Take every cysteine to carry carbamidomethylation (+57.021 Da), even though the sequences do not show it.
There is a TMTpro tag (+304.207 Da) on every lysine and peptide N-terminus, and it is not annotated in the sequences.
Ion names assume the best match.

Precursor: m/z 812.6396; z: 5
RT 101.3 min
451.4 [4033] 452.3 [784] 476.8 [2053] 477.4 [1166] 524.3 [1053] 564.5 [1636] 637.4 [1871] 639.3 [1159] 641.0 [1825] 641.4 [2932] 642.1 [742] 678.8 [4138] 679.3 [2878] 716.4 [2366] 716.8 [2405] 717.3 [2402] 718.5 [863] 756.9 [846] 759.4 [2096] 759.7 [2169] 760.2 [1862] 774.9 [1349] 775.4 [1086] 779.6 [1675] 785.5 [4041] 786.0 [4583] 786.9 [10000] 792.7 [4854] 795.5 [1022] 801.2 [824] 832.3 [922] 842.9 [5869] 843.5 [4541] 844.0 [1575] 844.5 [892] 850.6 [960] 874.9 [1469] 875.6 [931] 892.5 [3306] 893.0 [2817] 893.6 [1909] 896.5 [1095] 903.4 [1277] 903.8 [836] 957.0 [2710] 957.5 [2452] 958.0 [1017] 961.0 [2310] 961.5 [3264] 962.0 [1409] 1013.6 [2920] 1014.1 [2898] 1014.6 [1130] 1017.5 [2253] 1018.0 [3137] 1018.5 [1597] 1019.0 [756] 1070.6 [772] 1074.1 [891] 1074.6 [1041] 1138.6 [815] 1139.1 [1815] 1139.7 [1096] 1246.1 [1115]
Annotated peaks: 451.4 is y(1) | 564.5 is y(2) | 785.5 is y(8) 2+ | 842.9 is y(9) 2+ | 892.5 is y(10) 2+ | 1070.6 is y(13) 2+ | 476.8 is b(5) 2+ | 639.3 is b(8) 2+ | 774.9 is b(11) 2+ | 896.5 is b(13) 2+ | 961.0 is b(14) 2+ | 1017.5 is b(15) 2+ | 1074.1 is b(16) 2+ | 1138.6 is b(17) 2+ | 452.3 is y(1) M+1
Best candidate: RDNYVPEVSALDQEIIEVDPDTKEMLK (0.99)
Mods: only the fixed ones; Formula: C160[13C]21H295N37[15N]6O58S; Cleavages seen: 12 of 26; Source protein: Small ribosomal subunit protein eS17 (RPS17, P08708); Taxon: Homo sapiens; Neutral mass: 4058.162 Da; Order taken from the database: R1-V5, P6-V8, S9-L11, D12-Q13, P20-M25

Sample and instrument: The sample material stems from Homo sapiens. The digesting enzyme was trypsin. Instrument and fragmentation method: Orbitrap Fusion Lumos, CID. The fragment scans are low resolution (about ±0.5 m/z).